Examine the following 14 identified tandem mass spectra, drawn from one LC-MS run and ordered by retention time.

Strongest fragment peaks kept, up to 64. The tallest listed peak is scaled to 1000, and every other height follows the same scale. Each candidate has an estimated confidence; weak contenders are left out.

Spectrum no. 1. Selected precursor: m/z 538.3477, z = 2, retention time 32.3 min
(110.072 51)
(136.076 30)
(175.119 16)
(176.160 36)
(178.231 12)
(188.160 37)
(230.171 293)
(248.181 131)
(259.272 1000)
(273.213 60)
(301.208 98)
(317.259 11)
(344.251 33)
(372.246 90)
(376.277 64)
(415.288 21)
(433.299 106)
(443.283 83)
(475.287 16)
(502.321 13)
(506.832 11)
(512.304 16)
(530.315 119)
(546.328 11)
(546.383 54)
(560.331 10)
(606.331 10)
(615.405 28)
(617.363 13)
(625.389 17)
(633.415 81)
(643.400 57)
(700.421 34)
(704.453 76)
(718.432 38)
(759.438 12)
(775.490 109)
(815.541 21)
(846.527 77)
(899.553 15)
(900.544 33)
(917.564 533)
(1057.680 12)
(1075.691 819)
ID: (+229.16)-AAASLGK(+229.16)
Est. probability: 0.99
Interpreted peaks:
- 376.277: y1
- 433.299: y2
- 546.383: y3
- 633.415: y4
- 704.453: y5
- 775.490: y6
- 301.208: b1
- 372.246: b2
- 443.283: b3
- 530.315: b4
- 643.400: b5
- 700.421: b6
- 615.405: y4-H2O
- 512.304: b4-H2O
- 625.389: b5-H2O
- 273.213: a1
- 344.251: a2
- 415.288: a3
- 502.321: a4
- 1075.691: p
- 230.171: intact tag

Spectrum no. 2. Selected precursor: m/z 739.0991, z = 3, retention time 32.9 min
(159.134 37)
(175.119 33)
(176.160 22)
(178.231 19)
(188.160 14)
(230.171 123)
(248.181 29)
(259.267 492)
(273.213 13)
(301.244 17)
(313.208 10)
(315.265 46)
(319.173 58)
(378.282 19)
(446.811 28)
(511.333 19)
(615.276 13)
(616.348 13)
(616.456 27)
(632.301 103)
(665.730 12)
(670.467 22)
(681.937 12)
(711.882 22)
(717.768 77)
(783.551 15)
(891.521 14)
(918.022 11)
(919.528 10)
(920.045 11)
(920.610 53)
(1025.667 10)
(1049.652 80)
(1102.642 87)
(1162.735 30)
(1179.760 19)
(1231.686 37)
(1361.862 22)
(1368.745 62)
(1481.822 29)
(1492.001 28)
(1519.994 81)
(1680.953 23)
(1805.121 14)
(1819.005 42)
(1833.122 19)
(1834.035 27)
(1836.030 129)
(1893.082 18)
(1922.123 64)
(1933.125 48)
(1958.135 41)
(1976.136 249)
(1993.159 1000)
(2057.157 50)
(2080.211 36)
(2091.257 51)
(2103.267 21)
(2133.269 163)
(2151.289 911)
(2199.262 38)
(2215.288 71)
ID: (+229.16)-M(+15.99)K(+229.16)LHELK(+229.16)PSEGSR
Est. probability: 0.90
Interpreted peaks:
- 175.119: y1
- 319.173: y3
- 632.301: y6
- 1102.642: y8
- 1231.686: y9
- 616.348: y9²⁺
- 1368.745: y10
- 1481.822: y11
- 920.045: y12²⁺
- 615.276: y6-NH3
- 670.467: b2-CH4SO
- 783.551: b3-CH4SO
- 920.610: b4-CH4SO
- 1049.652: b5-CH4SO
- 1162.735: b6-CH4SO
- 1519.994: b7-CH4SO
- 1833.122: b10-CH4SO
- 717.768: p-CH4SO³⁺
- 2215.288: p
- 230.171: intact tag

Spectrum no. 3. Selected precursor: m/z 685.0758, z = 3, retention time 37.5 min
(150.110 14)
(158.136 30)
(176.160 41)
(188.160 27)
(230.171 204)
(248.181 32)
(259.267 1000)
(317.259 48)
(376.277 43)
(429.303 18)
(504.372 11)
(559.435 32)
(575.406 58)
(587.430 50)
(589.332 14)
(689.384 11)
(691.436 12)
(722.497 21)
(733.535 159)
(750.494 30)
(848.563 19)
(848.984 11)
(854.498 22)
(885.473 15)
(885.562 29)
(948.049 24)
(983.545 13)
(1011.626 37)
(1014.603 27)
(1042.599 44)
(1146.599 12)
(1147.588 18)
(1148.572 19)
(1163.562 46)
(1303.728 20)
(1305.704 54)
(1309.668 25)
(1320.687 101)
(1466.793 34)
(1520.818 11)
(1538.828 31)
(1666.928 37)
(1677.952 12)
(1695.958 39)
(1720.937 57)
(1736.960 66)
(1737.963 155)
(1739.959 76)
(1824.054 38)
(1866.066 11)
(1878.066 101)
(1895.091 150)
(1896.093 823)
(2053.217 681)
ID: (+229.16)-K(+229.16)YYEYDK(+229.16)K(+229.16)
Est. probability: 0.90
Interpreted peaks:
- 376.277: y1
- 733.535: y2
- 848.563: y3
- 1011.626: y4
- 1303.728: y6
- 1466.793: y7
- 587.430: b1
- 750.494: b2
- 1042.599: b4
- 1320.687: b6
- 1677.952: b7
- 559.435: a1
- 722.497: a2
- 885.562: a3
- 1014.603: a4
- 2053.217: p
- 230.171: intact tag

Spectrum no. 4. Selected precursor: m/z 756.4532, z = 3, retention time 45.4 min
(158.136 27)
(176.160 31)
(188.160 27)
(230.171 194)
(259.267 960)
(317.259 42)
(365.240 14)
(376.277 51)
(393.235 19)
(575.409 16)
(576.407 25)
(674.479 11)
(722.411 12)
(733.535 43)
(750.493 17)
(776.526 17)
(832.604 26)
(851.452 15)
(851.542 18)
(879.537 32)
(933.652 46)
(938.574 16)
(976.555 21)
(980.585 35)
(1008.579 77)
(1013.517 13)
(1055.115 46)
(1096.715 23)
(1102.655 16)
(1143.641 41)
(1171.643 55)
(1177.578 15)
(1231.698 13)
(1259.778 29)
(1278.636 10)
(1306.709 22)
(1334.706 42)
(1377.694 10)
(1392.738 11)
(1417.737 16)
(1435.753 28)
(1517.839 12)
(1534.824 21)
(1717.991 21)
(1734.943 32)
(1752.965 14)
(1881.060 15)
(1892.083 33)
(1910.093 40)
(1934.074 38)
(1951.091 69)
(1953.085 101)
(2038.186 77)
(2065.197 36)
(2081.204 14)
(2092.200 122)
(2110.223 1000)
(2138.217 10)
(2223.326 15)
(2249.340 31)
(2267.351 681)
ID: (+229.16)-YK(+229.16)EEYYTVK(+229.16)K(+229.16)
Est. probability: 0.90
Interpreted peaks:
- 376.277: y1
- 733.535: y2
- 832.604: y3
- 933.652: y4
- 1096.715: y5
- 1259.778: y6
- 393.235: b1
- 750.493: b2
- 879.537: b3
- 1008.579: b4
- 1171.643: b5
- 1334.706: b6
- 1435.753: b7
- 1534.824: b8
- 1892.083: b9
- 1417.737: b7-H2O
- 365.240: a1
- 851.542: a3
- 980.585: a4
- 1143.641: a5
- 1306.709: a6
- 2267.351: p
- 230.171: intact tag

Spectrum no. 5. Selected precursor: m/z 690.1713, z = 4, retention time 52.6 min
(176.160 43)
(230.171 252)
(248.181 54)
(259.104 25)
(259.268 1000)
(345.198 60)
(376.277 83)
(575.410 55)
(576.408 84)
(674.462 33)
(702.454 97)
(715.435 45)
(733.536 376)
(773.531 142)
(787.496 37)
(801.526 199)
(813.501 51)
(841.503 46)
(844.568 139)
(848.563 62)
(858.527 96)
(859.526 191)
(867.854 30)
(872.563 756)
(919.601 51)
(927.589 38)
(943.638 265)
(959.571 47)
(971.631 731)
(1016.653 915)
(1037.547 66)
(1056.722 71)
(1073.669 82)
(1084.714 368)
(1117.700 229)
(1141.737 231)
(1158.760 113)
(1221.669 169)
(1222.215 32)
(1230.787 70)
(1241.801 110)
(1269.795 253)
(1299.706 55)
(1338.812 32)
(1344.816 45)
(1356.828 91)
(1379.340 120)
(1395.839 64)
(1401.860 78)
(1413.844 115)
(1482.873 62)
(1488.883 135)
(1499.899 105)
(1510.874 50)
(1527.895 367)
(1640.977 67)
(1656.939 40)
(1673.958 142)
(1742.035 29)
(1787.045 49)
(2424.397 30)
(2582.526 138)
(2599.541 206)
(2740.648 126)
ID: (+229.16)-DK(+229.16)VAVIGQSGNLTPADK(+229.16)K(+229.16)
Est. probability: 0.99
Interpreted peaks:
- 376.277: y1
- 733.536: y2
- 848.563: y3
- 919.601: y4
- 1016.653: y5
- 1117.700: y6
- 1230.787: y7
- 1401.860: y9
- 1488.883: y10
- 1673.958: y12
- 1787.045: y13
- 345.198: b1
- 702.454: b2
- 801.526: b3
- 872.563: b4
- 971.631: b5
- 1084.714: b6
- 1141.737: b7
- 1269.795: b8
- 1356.828: b9
- 1413.844: b10
- 1527.895: b11
- 1640.977: b12
- 1742.035: b13
- 1656.939: y12-NH3
- 1338.812: b9-H2O
- 1395.839: b10-H2O
- 1510.874: b11-NH3
- 674.462: a2
- 773.531: a3
- 844.568: a4
- 943.638: a5
- 1056.722: a6
- 1241.801: a8
- 1499.899: a11
- 1379.340: p²⁺
- 259.104: int(SGN)
- 230.171: intact tag

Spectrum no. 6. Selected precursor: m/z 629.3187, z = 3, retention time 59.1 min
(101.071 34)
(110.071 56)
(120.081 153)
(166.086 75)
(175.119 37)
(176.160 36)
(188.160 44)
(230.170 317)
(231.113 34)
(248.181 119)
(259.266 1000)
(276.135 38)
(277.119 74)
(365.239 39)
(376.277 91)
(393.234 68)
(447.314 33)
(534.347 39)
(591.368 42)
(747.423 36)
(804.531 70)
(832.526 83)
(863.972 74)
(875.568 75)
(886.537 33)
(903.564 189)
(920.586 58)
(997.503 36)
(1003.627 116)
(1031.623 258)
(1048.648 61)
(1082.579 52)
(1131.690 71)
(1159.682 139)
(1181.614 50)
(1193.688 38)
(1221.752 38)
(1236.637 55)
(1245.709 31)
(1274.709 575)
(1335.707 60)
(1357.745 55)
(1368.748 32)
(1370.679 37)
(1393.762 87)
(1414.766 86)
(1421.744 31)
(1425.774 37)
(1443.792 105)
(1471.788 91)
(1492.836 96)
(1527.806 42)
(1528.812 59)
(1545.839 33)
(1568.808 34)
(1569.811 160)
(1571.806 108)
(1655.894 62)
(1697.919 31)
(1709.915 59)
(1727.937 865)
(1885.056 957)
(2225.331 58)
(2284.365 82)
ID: (+229.16)-RLVSFAEQNM(+15.99)GGGQF
Est. probability: 0.90
Interpreted peaks:
- 166.086: y1
- 832.526: b5
- 903.564: b6
- 1274.709: b9
- 1421.744: b10
- 276.135: y2-H2O
- 277.119: y2-NH3
- 886.537: b6-NH3
- 1357.745: b10-CH4SO
- 1414.766: b11-CH4SO
- 1471.788: b12-CH4SO
- 1528.812: b13-CH4SO
- 804.531: a5
- 875.568: a6
- 101.071: immonium Q
- 120.081: immonium F
- 230.170: intact tag

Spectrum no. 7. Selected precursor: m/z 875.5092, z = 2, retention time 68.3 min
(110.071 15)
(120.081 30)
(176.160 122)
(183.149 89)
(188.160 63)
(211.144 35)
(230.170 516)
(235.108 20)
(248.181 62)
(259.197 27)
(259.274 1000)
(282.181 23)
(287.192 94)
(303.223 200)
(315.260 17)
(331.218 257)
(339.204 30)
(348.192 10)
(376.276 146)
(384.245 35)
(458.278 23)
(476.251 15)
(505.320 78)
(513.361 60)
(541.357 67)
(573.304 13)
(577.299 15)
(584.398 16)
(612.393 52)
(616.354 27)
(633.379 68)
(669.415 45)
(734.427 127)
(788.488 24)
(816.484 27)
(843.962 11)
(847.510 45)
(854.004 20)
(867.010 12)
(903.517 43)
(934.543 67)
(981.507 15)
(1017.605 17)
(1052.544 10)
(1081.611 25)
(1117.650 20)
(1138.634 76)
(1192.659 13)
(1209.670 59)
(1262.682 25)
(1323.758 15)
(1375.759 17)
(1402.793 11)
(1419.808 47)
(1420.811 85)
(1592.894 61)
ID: (+229.16)-TPIAGFSLTQEK(+229.16)
Est. probability: 0.99
Interpreted peaks:
- 376.276: y1
- 505.320: y2
- 633.379: y3
- 734.427: y4
- 847.510: y5
- 934.543: y6
- 1081.611: y7
- 1138.634: y8
- 1209.670: y9
- 1419.808: y11
- 331.218: b1
- 541.357: b3
- 612.393: b4
- 669.415: b5
- 816.484: b6
- 903.517: b7
- 1117.650: b9
- 616.354: y3-NH3
- 1402.793: y11-NH3
- 303.223: a1
- 513.361: a3
- 584.398: a4
- 788.488: a6
- 282.181: int(PIA)
- 339.204: int(PIAG)
- 348.192: int(FSL)
- 573.304: int(PIAGFS)
- 120.081: immonium F
- 230.170: intact tag

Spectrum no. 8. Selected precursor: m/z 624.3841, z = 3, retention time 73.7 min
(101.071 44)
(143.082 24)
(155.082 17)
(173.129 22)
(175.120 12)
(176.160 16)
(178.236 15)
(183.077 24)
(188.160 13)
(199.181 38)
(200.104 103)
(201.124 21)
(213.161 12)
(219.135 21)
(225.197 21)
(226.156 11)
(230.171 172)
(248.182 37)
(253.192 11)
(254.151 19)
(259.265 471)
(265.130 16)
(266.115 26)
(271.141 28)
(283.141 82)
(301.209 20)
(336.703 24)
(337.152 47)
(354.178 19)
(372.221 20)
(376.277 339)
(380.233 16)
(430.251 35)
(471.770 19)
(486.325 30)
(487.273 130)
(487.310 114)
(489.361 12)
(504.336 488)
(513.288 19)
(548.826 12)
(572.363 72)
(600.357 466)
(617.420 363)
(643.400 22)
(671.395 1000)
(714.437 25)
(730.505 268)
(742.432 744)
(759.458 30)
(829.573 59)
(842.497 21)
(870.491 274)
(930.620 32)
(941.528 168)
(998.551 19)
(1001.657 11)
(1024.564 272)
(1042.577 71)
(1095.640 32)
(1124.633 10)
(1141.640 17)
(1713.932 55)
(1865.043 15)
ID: (+229.16)-AEGIAAQATVLIQK(+229.16)
Est. probability: 0.99
Interpreted peaks:
- 376.277: y1
- 504.336: y2
- 617.420: y3
- 730.505: y4
- 829.573: y5
- 930.620: y6
- 1001.657: y7
- 301.209: b1
- 430.251: b2
- 487.273: b3
- 600.357: b4
- 671.395: b5
- 742.432: b6
- 870.491: b7
- 941.528: b8
- 1042.577: b9
- 1141.640: b10
- 486.325: y2-H2O
- 487.310: y2-NH3
- 1024.564: b9-H2O
- 572.363: a4
- 643.400: a5
- 714.437: a6
- 842.497: a7
- 143.082: int(AA)
- 173.129: int(TV-CO)
- 200.104: int(AQ)
- 201.124: int(TV)
- 213.161: int(VL)
- 271.141: int(AAQ)
- 101.071: immonium Q
- 230.171: intact tag

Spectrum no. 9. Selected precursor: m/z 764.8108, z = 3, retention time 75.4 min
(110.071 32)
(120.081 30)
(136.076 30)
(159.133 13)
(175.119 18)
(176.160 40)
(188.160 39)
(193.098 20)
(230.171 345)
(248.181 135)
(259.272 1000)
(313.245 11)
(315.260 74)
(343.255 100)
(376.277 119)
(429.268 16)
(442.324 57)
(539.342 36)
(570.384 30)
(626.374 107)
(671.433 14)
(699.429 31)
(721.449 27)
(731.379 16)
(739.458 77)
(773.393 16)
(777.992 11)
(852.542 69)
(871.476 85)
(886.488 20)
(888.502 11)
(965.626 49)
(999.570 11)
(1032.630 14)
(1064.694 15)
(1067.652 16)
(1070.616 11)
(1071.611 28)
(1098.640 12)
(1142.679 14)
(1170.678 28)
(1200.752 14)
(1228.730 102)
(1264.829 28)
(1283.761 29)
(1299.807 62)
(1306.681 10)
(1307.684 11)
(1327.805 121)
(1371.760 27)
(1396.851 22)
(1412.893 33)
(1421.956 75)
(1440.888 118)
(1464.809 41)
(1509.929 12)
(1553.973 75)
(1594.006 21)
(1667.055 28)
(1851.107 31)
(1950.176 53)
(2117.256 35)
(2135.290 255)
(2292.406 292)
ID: (+229.16)-LVQEGDK(+229.16)VIIISYK(+229.16)
Est. probability: 0.99
Interpreted peaks:
- 376.277: y1
- 539.342: y2
- 626.374: y3
- 739.458: y4
- 852.542: y5
- 965.626: y6
- 1064.694: y7
- 1421.956: y8
- 1594.006: y10
- 1851.107: y12
- 1950.176: y13
- 343.255: b1
- 442.324: b2
- 570.384: b3
- 699.429: b4
- 871.476: b6
- 1228.730: b7
- 1327.805: b8
- 1440.888: b9
- 1553.973: b10
- 1667.055: b11
- 721.449: y4-H2O
- 315.260: a1
- 671.433: a4
- 1299.807: a8
- 1412.893: a9
- 136.076: immonium Y
- 230.171: intact tag

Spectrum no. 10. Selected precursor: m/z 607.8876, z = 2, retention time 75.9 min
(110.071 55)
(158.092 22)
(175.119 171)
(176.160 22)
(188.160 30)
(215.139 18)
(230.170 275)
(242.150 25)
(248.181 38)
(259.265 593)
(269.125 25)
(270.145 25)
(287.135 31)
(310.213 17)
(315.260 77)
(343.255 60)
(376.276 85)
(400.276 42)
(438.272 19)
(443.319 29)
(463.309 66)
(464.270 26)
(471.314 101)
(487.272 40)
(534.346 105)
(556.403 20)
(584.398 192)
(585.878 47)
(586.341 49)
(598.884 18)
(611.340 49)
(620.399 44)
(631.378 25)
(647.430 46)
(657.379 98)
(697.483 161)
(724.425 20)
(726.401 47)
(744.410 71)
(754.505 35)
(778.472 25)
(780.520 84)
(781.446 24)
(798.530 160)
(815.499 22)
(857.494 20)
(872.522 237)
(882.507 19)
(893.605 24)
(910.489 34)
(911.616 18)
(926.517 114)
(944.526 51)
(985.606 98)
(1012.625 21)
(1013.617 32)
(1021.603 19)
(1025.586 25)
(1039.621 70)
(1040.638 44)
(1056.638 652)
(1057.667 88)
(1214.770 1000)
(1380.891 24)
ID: (+229.16)-IGALLTIER
Est. probability: 0.99
Interpreted peaks:
- 175.119: y1
- 631.378: y5
- 815.499: y7
- 872.522: y8
- 343.255: b1
- 400.276: b2
- 471.314: b3
- 584.398: b4
- 697.483: b5
- 798.530: b6
- 911.616: b7
- 158.092: y1-NH3
- 287.135: y2-NH3
- 780.520: b6-H2O
- 893.605: b7-H2O
- 315.260: a1
- 443.319: a3
- 556.403: a4
- 598.884: p-H2O²⁺
- 1214.770: p
- 242.150: int(GAL)
- 230.170: intact tag

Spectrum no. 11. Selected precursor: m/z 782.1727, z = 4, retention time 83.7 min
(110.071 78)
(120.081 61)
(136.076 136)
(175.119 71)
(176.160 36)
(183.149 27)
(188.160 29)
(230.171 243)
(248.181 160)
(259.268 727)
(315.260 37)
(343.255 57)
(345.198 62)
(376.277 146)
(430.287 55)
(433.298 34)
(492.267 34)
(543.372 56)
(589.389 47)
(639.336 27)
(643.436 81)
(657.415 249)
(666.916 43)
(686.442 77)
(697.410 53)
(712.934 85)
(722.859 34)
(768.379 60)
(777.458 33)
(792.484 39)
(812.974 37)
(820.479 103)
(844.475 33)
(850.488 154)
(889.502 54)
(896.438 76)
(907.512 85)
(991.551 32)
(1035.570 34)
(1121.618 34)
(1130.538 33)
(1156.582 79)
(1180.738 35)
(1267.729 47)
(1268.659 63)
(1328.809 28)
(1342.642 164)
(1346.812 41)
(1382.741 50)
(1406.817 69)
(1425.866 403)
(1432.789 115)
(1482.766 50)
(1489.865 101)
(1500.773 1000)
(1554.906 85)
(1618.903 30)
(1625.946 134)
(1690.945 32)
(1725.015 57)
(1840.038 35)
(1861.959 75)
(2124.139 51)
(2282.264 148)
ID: (+229.16)-ISLNYSQTSDVAEPFM(+15.99)NALRPGIK(+229.16)
Est. probability: 0.90
Interpreted peaks:
- 376.277: y1
- 643.436: y4
- 343.255: b1
- 430.287: b2
- 543.372: b3
- 657.415: b4
- 820.479: b5
- 907.512: b6
- 1035.570: b7
- 1180.738: y9-CH4SO
- 889.502: b6-H2O
- 315.260: a1
- 792.484: a5
- 120.081: immonium F
- 136.076: immonium Y
- 230.171: intact tag
Probably co-isolated: (+229.16)-DFFEQFSM(+15.99)IR (2+, m/z 782.89): y1 175.119, b2 492.267, b3 639.336, b4 768.379, b5 896.438, b7 1130.538

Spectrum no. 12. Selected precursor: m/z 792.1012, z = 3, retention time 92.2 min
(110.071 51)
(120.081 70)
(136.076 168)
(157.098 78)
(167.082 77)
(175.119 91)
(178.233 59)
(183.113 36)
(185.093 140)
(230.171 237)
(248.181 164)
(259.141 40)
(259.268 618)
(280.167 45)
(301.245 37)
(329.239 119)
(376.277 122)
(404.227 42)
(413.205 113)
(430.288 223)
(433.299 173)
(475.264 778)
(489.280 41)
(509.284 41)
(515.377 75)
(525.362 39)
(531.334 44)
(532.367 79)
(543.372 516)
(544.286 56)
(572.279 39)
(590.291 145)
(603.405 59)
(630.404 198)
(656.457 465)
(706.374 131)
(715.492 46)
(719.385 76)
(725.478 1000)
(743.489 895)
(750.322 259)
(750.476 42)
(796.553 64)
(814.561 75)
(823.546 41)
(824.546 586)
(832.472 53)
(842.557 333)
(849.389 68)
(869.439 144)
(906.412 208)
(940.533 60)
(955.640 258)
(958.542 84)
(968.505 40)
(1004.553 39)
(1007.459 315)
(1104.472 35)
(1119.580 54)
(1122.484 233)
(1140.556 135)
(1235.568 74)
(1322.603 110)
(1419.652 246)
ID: (+229.16)-VTIISVIPSIDTGVC(+57.02)DAQTR
Est. probability: 0.99
Interpreted peaks:
- 175.119: y1
- 404.227: y3
- 475.264: y4
- 590.291: y5
- 750.322: y6
- 849.389: y7
- 906.412: y8
- 1007.459: y9
- 1122.484: y10
- 1235.568: y11
- 1322.603: y12
- 1419.652: y13
- 329.239: b1
- 430.288: b2
- 543.372: b3
- 656.457: b4
- 743.489: b5
- 842.557: b6
- 955.640: b7
- 259.141: y2-NH3
- 572.279: y5-H2O
- 1104.472: y10-H2O
- 525.362: b3-H2O
- 725.478: b5-H2O
- 824.546: b6-H2O
- 301.245: a1
- 515.377: a3
- 715.492: a5
- 814.561: a6
- 157.098: int(GV)
- 167.082: int(PS-H2O)
- 185.093: int(PS)
- 413.205: int(PSID)
- 230.171: intact tag

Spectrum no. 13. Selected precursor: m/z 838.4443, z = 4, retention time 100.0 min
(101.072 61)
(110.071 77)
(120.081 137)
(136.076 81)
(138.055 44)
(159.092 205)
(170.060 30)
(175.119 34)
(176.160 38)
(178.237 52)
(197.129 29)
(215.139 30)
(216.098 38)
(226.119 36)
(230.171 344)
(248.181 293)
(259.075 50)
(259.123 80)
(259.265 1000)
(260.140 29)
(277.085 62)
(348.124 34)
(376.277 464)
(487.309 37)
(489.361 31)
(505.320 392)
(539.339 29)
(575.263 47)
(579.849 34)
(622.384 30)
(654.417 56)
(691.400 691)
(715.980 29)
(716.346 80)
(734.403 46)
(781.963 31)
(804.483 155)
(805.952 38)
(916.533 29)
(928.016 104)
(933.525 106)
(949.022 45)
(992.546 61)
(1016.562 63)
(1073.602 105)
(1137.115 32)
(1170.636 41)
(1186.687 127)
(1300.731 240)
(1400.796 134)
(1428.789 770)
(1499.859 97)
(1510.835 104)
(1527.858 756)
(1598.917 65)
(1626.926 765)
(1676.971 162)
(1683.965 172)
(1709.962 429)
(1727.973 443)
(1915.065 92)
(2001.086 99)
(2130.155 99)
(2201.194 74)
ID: (+229.16)-ENQDK(+229.16)INQVVTWSQAAM(+15.99)EIWEK(+229.16)
Est. probability: 0.99
Interpreted peaks:
- 376.277: y1
- 505.320: y2
- 691.400: y3
- 804.483: y4
- 933.525: y5
- 716.346: b4
- 1073.602: b5
- 1186.687: b6
- 1300.731: b7
- 1428.789: b8
- 1527.858: b9
- 1626.926: b10
- 1727.973: b11
- 2001.086: b13
- 487.309: y2-H2O
- 1016.562: y6-CH4SO
- 1510.835: b9-NH3
- 1709.962: b11-H2O
- 949.022: b12-NH3²⁺
- 1400.796: a8
- 1499.859: a9
- 216.098: int(SQ)
- 259.075: int(M(+15.99)E-H2O)
- 277.085: int(M(+15.99)E)
- 348.124: int(AM(+15.99)E)
- 101.072: immonium Q
- 159.092: immonium W
- 230.171: intact tag

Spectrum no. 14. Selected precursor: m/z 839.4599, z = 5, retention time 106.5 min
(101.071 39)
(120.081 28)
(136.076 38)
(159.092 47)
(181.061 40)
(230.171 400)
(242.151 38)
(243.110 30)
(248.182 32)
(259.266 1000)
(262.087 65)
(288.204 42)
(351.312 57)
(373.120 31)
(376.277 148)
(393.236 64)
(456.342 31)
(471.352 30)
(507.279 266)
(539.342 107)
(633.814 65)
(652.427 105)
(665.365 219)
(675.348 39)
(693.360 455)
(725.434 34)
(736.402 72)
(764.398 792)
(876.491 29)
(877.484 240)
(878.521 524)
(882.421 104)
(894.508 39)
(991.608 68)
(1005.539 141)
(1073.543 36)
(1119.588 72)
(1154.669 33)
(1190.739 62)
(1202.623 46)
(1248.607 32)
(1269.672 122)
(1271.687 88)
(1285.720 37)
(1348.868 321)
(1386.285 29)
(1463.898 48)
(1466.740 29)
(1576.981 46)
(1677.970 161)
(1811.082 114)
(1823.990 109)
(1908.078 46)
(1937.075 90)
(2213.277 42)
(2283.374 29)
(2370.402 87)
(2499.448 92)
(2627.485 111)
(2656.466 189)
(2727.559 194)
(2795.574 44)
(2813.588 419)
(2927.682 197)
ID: (+229.16)-YNWALQNM(+15.99)ISVEESK(+229.16)DSFLDK(+229.16)LPELYK(+229.16)
Est. probability: 0.99
Interpreted peaks:
- 376.277: y1
- 539.342: y2
- 652.427: y3
- 878.521: y5
- 991.608: y6
- 1348.868: y7
- 1463.898: y8
- 1576.981: y9
- 1811.082: y11
- 2283.374: y13
- 2370.402: y14
- 2499.448: y15
- 2727.559: y17
- 2927.682: y19
- 393.236: b1
- 507.279: b2
- 693.360: b3
- 764.398: b4
- 877.484: b5
- 1005.539: b6
- 1119.588: b7
- 1466.740: b10
- 675.348: b3-H2O
- 1202.623: b8-CH4SO
- 1248.607: b8-H2O
- 665.365: a3
- 736.402: a4
- 242.151: int(LQ)
- 243.110: int(QN)
- 262.087: int(NM(+15.99))
- 471.352: int(K(+229.16)L)
- 101.071: immonium Q
- 120.081: immonium F
- 136.076: immonium Y
- 159.092: immonium W
- 230.171: intact tag

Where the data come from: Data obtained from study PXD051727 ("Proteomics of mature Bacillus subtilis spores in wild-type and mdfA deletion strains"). This sample is of Bacillus subtilis PY79 origin. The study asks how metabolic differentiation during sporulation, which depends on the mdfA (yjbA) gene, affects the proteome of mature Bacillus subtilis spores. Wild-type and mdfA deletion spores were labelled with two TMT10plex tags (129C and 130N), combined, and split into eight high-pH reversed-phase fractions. The proteins underwent trypsin digestion. Acquisition instrument: Orbitrap Fusion.